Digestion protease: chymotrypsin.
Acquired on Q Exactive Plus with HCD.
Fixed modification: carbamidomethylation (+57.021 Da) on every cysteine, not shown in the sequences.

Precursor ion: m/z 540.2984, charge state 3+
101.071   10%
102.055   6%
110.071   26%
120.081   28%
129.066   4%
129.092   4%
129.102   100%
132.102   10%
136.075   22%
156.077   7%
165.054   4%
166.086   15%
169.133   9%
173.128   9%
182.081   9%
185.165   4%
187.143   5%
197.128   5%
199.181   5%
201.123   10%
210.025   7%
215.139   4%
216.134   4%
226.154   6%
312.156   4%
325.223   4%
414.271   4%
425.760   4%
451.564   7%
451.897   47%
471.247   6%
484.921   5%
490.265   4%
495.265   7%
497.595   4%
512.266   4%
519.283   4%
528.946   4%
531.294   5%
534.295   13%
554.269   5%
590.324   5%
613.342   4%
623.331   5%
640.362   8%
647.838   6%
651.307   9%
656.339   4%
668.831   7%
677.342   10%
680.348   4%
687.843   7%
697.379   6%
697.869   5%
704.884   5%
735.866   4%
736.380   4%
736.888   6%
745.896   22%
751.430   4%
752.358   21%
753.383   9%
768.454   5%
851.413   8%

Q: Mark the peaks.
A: 132.102 (y1) | 201.123 (y2-H2O) | 226.154 (b2) | 312.156 (internal PVD) | 325.223 (b3) | 425.760 (b8-NH3(2+)) | 490.265 (y9(2+)) | 512.266 (internal PVDLS) | 534.295 (prec-H2O(3+)) | 590.324 (y11(2+)) | 623.331 (b6-NH3) | 640.362 (b6) | 647.838 (y12(2+)) | 651.307 (y6) | 697.379 (y13(2+)) | 736.888 (y14-H2O(2+)) | 745.896 (y14(2+)) | 751.430 (b7-NH3) | 752.358 (y7) | 768.454 (b7) | 851.413 (y8)

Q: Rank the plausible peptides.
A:
1) KPVDLSKVTSKCGSL | 99%